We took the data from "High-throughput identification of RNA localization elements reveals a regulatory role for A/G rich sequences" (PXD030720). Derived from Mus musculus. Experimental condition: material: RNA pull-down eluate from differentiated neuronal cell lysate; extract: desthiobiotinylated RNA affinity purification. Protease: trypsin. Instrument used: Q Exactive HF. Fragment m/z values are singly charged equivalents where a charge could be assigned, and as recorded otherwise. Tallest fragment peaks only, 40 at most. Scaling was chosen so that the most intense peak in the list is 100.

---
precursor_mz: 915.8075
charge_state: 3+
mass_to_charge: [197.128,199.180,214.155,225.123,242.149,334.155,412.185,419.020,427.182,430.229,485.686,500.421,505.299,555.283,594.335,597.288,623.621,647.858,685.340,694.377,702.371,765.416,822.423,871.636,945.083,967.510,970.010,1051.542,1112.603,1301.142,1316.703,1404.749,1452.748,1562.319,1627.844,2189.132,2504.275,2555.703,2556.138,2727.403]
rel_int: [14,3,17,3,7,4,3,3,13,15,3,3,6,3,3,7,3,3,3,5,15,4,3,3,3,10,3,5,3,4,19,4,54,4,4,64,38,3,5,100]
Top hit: QLSDLGAQLESSISPSDKAEAISALSK
P(correct): 60%
Alternatives: -
Neutral mass: 2744.401 Da
Explained peaks:
214.155  a2
225.123  b2-NH3
242.149  b2
427.182  b4-NH3
505.299  y5
597.288  b6-NH3
685.340  b7
702.371  y14++
1316.703  y13
2189.132  y22
2504.275  y25